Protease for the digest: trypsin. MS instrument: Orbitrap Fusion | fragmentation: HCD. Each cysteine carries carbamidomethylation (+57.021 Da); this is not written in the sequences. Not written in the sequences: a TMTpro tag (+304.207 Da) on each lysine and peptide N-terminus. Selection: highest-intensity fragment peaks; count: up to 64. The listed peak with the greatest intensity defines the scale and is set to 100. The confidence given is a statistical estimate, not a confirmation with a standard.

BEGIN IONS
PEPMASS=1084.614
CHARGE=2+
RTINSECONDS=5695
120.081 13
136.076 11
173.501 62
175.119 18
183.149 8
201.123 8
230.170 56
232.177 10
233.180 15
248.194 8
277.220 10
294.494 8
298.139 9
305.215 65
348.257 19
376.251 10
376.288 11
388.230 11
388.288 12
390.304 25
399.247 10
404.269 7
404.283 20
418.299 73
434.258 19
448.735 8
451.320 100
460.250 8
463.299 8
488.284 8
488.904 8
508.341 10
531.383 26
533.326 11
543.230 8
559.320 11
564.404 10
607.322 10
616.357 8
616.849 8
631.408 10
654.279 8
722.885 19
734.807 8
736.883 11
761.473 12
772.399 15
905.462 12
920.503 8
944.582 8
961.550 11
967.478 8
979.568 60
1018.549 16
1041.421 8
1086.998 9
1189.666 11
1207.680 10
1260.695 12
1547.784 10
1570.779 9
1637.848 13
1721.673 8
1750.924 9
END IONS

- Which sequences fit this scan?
  #1 ILTEAEIDAHLVALAER 99%

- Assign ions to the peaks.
  175.119 → y1
305.215 → whole tag
390.304 → a1
418.299 → b1
488.284 → y4
531.383 → b2
559.320 → y5
761.473 → b4
961.550 → b6
979.568 → y9
1189.666 → b8
1207.680 → y11
1260.695 → b9
1637.848 → y15
1750.924 → y16

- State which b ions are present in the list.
  b1, b2, b4, b6, b8 and b9.